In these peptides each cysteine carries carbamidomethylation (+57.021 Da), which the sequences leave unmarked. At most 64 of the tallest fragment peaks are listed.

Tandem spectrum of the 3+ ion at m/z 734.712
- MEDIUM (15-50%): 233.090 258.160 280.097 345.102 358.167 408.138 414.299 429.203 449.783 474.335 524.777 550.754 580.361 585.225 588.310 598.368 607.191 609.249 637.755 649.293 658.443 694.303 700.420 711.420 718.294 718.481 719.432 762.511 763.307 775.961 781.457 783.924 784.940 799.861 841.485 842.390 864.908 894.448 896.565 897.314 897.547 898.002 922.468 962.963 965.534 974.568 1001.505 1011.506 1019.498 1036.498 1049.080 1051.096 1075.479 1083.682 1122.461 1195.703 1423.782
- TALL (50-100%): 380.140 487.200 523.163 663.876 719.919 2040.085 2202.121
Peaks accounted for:
380.14: a3
408.14: b3
429.20: int(LEDA)
474.34: y4
523.16: b4
598.37: y11^2
658.44: y6
719.43: y13^2
799.86: b14-NH3^2
864.91: b15^2
896.57: y8
898.00: y16^2
962.96: b17-H2O^2
1011.51: y18-NH3^2
1019.50: b18-H2O^2
1122.46: b9
1195.70: y11
2202.12: precursor
Potential peptides:
- YN(deam)EDLELEDAIHTAILTLK 75%

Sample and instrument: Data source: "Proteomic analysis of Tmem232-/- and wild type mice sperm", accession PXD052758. The analysed material came from Mus musculus. Recorded for this sample: material: sperm from caudal epididymis; time: 8 weeks old; multiplexed genotypes: Tmem232 knockout and wild type. Protein digestion was performed with trypsin. The peptides were measured on timsTOF Pro. The peak lists were processed by MaxQuant, which moves fragments of known charge to their 1+ m/z.